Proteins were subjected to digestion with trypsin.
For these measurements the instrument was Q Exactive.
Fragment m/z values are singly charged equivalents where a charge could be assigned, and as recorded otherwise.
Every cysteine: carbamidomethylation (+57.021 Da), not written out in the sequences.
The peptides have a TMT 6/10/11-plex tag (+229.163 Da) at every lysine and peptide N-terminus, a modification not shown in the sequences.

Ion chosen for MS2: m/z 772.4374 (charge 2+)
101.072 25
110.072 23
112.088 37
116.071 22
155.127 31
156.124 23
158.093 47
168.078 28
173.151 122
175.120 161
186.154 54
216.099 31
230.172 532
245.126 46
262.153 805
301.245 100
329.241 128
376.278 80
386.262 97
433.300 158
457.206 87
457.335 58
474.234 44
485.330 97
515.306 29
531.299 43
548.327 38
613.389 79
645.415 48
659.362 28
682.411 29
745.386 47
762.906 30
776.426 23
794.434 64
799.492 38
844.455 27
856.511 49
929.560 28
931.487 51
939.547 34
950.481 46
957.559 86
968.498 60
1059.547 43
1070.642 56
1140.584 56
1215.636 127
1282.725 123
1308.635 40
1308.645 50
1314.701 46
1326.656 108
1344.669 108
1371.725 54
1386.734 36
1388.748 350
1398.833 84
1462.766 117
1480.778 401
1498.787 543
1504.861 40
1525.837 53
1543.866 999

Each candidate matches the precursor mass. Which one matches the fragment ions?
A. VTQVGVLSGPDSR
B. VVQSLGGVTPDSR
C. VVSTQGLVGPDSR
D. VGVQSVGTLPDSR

D, VGVQSVGTLPDSR. Matched b and y fragment ions: 7 for A, 7 for B, 7 for C and 17 for D.

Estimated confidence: confident
Ion assignments: 175.120 is y1, 262.153 is y2, 474.234 is y4, 745.386 is y7, 844.455 is y8, 931.487 is y9, 1059.547 is y10, 1215.636 is y12, 329.241 is b1, 386.262 is b2, 485.330 is b3, 613.389 is b4, 799.492 is b6, 856.511 is b7, 957.559 is b8, 1070.642 is b9, 1282.725 is b11, 158.093 is y1-17, 245.126 is y2-17, 457.206 is y4-17, 682.411 is b5-18, 939.547 is b8-18, 301.245 is a1, 457.335 is a3, 929.560 is a8, 1543.866 is p, 101.072 is Q immonium, 112.088 is R-17 immonium, 230.172 is cleaved tag